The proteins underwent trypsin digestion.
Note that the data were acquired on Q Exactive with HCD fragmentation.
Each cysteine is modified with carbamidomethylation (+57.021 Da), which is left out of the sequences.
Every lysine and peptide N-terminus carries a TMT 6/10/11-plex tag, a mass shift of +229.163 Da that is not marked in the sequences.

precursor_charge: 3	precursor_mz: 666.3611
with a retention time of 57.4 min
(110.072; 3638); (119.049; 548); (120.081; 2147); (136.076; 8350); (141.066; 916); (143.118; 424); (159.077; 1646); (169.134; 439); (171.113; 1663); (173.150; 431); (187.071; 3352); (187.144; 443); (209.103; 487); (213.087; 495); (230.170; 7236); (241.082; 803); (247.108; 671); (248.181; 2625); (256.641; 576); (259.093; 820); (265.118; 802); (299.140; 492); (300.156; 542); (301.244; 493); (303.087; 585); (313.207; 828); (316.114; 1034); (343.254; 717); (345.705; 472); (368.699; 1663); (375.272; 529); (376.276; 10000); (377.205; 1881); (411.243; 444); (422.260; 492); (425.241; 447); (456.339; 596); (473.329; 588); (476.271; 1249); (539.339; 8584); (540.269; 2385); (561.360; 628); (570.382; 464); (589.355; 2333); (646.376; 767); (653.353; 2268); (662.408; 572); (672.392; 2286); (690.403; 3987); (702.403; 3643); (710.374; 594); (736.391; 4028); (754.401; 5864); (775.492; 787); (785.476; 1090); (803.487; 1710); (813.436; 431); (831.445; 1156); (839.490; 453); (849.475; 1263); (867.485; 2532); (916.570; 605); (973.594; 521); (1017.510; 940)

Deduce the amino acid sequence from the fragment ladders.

The 3+ precursor ion, m/z 666.3611, has neutral mass 1996.061 Da.

We read the y series from the C-terminus, starting from water plus a proton (19.018):
y1 376.276: +357.258 = K(+229.16)
y2 539.339: +163.063 = Y
y3 702.403: +163.064 = Y
y4 831.445: +129.042 = E
y? 1017.510: +186.065 = a gap that may be W, or A + D, or E + G (this step gives no order)
Whole peptide (MH+) minus the last y ion: 979.56 = a gap (residues unknown)

b ladder, starting at 1.007 for a proton, read from the N-terminus:
b1 377.205: +376.198 = M(+15.99) with the terminal +229.16
b2 540.269: +163.064 = Y
b3 653.353: +113.084 = L/I
b4 754.401: +101.048 = T
b5 867.485: +113.084 = L/I

Joining the ladders at b 867.485 and y 1017.510: 113.08 = L/I

Partial sequence: M(+15.99)YLTLL(186.065 Da)EYYK. L stands for leucine or isoleucine, which have the same mass.

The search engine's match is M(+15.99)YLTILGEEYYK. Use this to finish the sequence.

Gap 186.065 -> GE (186.064)
Its calculated mass is 1996.063 Da, and the precursor gives 1996.061.

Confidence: near certain
Marked peaks: {"376.28": "y1", "539.34": "y2", "702.40": "y3", "831.45": "y4", "1017.51": "y6", "377.21": "b1", "540.27": "b2", "653.35": "b3", "754.40": "b4", "867.49": "b5", "813.44": "y4-H2O", "476.27": "b2-CH4SO", "589.36": "b3-CH4SO", "690.40": "b4-CH4SO", "736.39": "b4-H2O", "803.49": "b5-CH4SO", "849.48": "b5-H2O", "916.57": "b6-CH4SO", "973.59": "b7-CH4SO", "839.49": "a5", "143.12": "int(LG-CO)", "159.08": "int(GE-CO)", "171.11": "int(LG)", "187.07": "int(GE)", "241.08": "int(EE-H2O)", "259.09": "int(EE)", "300.16": "int(LGE)", "316.11": "int(GEE)", "136.08": "imm(Y)", "230.17": "tag ion"}